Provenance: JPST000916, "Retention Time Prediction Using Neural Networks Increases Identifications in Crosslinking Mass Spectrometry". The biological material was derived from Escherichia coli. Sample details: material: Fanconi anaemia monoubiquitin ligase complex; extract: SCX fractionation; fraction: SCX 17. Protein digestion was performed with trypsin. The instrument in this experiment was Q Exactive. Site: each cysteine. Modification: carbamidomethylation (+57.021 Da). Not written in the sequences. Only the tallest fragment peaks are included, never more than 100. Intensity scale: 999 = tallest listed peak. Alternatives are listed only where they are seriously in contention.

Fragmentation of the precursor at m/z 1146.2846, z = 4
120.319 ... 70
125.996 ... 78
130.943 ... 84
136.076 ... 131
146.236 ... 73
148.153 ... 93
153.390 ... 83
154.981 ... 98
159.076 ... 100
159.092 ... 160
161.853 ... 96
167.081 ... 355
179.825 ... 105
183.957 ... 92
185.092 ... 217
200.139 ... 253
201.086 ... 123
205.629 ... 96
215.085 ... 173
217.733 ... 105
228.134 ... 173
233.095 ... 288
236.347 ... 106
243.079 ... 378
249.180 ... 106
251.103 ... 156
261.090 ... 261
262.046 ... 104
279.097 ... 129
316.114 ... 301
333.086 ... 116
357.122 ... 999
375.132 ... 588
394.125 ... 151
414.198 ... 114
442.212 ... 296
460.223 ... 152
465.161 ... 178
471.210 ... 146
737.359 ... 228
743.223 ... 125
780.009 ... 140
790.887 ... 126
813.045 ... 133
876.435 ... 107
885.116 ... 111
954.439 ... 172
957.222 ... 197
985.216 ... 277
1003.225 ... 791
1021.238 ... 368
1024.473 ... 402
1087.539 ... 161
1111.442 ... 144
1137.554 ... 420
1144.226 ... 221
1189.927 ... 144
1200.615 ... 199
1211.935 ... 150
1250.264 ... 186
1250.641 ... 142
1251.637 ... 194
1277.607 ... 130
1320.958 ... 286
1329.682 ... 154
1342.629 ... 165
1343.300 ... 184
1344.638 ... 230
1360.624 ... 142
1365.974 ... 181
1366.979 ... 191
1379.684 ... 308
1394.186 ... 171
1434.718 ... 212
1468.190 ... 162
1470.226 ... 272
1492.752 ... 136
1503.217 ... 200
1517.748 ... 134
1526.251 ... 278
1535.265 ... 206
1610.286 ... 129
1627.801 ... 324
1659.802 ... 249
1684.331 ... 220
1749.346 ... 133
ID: EMNIADYDAELWQAM(ox)EQEKVRQEEHIELIASENYTSPR
Match probability: 0.60
Lower-ranked matches: -
Measured neutral mass: 4581.109 Da
Peak identities: immonium Y 136.076 | immonium W 159.092 | a2 233.095 | b2-18 243.079 | b2 261.090 | internal DAE 316.114 | b3-18 357.122 | b3 375.132 | internal DYD 394.125 | internal NIAD 414.198 | internal ADYD 465.161 | y6 737.359 | y9 1024.473 | y10 1137.554 | y28^3 1144.226 | y11 1250.641 | y11 iso1 1251.637 | y12 1379.684 | y13 1492.752